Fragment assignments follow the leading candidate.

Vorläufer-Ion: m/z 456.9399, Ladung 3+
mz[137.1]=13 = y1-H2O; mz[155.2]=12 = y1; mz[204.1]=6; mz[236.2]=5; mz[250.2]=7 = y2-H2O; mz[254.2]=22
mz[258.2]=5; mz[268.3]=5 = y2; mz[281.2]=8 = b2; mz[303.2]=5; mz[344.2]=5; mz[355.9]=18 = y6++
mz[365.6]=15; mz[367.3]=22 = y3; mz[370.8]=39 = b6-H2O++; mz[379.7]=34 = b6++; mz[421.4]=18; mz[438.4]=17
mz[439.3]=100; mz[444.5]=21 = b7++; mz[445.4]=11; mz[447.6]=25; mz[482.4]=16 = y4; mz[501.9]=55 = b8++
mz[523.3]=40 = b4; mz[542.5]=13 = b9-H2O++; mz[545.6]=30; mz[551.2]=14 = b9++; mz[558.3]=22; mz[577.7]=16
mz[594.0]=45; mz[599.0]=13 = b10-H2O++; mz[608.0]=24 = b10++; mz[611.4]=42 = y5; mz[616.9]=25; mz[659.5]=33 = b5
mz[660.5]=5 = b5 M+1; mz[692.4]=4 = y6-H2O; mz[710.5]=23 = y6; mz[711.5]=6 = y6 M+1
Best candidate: NR[Label:13C(6)15N(4)]IEK[Label:13C(6)15N(2)]VEDVLK[Label:13C(6)15N(2)], very high, 99%
Mods: a heavy SILAC label on R2, a heavy SILAC label on K5 and a heavy SILAC label on K11
Molecular formula: C40[13C]18H103N9[15N]8O19
Error: -0.3 ppm
Share of listed intensity explained: 56%
Bond coverage: 8 of 10

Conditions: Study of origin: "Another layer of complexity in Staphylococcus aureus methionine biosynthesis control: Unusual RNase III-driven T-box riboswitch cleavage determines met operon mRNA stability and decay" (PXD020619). The sample was prepared from Staphylococcus aureus subsp. aureus str. Newman. Sample conditions: strain: Newman; material: cells; medium: chemically defined medium without methionine; treatment: methionine addition after methionine deprivation; dose: 10 mM methionine. The protein sample was treated with trypsin for digestion. MS2 resolution: low (0.5 m/z tolerance).